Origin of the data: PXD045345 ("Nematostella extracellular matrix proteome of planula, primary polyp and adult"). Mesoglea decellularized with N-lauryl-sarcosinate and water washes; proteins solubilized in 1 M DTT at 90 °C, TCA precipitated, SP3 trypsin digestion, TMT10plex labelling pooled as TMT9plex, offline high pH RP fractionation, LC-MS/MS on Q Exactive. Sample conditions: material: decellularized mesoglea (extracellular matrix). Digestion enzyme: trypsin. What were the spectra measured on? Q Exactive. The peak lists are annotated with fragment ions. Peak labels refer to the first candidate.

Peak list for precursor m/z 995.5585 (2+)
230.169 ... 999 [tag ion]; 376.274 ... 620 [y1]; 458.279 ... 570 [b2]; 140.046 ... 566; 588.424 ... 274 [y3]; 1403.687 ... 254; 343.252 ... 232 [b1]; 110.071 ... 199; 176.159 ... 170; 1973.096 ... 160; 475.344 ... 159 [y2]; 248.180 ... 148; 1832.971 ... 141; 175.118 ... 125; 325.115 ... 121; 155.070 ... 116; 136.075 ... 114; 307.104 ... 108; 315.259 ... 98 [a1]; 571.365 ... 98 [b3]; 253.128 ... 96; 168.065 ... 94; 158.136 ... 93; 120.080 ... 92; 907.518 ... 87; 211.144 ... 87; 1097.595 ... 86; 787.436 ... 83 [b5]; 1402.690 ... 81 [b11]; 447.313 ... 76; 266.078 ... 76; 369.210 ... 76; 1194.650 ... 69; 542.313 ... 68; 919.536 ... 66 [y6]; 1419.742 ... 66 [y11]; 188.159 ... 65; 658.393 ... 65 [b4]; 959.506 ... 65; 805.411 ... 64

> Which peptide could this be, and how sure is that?
[TMT6plex]-LDISENGLESDLVK[TMT6plex], probability 99%

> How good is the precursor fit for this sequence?
Expected m/z 995.5591; deviation -0.6 ppm.

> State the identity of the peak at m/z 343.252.
Peak at m/z 343.252, assigned b1: the first residue (L), charge 1+.

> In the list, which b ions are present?
b1, b2, b3, b4, b5 and b11.